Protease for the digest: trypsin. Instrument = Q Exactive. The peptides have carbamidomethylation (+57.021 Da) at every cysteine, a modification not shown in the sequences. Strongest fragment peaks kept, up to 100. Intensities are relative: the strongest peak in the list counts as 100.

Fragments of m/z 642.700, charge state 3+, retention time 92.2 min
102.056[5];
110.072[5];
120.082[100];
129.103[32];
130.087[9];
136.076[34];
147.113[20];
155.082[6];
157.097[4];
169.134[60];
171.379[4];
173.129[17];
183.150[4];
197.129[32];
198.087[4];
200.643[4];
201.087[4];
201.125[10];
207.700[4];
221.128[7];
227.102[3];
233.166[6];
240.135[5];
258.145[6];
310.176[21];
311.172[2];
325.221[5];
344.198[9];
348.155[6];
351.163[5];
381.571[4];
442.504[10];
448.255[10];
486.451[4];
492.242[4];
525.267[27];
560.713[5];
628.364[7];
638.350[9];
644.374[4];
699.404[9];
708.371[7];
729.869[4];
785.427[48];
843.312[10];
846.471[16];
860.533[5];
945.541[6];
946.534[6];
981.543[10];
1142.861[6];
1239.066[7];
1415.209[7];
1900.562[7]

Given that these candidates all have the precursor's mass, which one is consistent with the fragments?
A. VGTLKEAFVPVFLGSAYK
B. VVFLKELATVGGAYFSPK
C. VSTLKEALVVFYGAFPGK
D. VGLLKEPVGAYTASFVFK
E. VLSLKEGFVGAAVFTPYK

A, peptide VGTLKEAFVPVFLGSAYK. Matched b and y ion counts: 12 for A, 1 for B, 2 for C, 4 for D and 2 for E.

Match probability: 99%
Marked peaks: imm(E) (102.056); imm(F) (120.082); a2 (129.103); y1-NH3 (130.087); imm(Y) (136.076); y1 (147.113); b2 (157.097); internal-VP-CO (169.134); internal-VP (197.129); internal-EA (201.087); b3-H2O (240.135); b3 (258.145); y2 (310.176); internal-FVP (344.198); internal-EAF (348.155); y5 (525.267); b6 (628.364); y6 (638.350); b7 (699.404); y7 (785.427); b8 (846.471); b9 (945.541); y9 (981.543)